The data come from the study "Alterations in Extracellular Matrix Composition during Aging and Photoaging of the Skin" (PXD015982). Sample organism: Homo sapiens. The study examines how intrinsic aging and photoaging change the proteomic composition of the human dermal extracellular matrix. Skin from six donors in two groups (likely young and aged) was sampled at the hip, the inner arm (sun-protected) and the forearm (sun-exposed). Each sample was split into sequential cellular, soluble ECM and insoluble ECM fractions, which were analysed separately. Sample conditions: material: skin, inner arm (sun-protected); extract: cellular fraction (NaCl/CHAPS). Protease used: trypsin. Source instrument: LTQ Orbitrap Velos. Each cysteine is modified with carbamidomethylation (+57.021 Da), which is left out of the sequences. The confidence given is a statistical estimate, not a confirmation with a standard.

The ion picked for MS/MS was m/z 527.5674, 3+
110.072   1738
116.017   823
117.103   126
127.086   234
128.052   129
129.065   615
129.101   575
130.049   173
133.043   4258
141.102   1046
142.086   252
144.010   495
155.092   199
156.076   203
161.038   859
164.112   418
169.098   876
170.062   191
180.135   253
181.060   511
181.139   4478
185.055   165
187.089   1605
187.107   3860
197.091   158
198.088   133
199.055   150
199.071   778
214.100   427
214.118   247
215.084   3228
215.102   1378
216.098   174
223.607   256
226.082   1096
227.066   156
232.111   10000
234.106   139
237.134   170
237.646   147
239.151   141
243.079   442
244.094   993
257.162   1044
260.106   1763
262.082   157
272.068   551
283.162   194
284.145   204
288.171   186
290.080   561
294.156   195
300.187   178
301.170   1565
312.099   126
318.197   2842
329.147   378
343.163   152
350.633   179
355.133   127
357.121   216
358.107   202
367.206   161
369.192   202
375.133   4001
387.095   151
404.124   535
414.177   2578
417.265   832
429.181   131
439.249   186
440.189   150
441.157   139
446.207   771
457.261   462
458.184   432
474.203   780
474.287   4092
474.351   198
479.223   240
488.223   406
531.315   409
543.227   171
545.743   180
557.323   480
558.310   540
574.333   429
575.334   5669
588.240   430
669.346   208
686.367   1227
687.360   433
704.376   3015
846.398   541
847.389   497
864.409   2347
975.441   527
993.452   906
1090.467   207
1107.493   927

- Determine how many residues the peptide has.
  Peptide length = 13 residues.

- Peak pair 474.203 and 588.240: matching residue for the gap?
  Gap of 114.037 observed, consistent with residue mass 114.043 for asparagine (N).

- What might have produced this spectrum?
  CVDVNECETGVHR(+6)
Conf.: firm

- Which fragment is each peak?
  232.111 [a2], 575.334 [y5], 181.139 [y1], 133.043 [a1], 474.287 [y4], 375.133 [b3], 187.107 [internal VD-CO], 704.376 [y6], 318.197 [y2], 864.409 [y7], 260.106 [b2], 110.072 [imm H], 301.170 [y2-NH3], 215.102 [internal VD], 686.367 [y6-H2O], 226.082 [internal NE-H2O], 244.094 [internal NE], 1107.493 [y9], 993.452 [y8], 417.265 [y3], 474.203 [b4], 446.207 [a4], 290.080 [internal EC], 272.068 [internal EC-H2O], 846.398 [y7-H2O], 558.310 [y5-NH3], 404.124 [internal NEC], 975.441 [y8-H2O], 847.389 [y7-NH3], 557.323 [y5-H2O], 457.261 [y4-NH3], 458.184 [internal DVNE], 588.240 [b5], 164.112 [y1-NH3], 488.223 [y8-H2O^2], 329.147 [internal DVN], 214.118 [internal VN], 357.121 [b3-H2O], 1090.467 [y9-NH3], 294.156 [internal GVH], 288.171 [y5^2], 300.187 [y2-H2O], 216.098 [internal NE-CO], 237.134 [internal VH], 343.163 [internal VNE], 237.646 [y4^2]

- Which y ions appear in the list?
  y1, y2, y3, y4, y5, y6, y7, y8 and y9.

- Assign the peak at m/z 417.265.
  The identity of the m/z 417.265 peak is y3: the last 3 residues (VHR), charge 1+.

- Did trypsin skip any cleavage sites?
  It has none.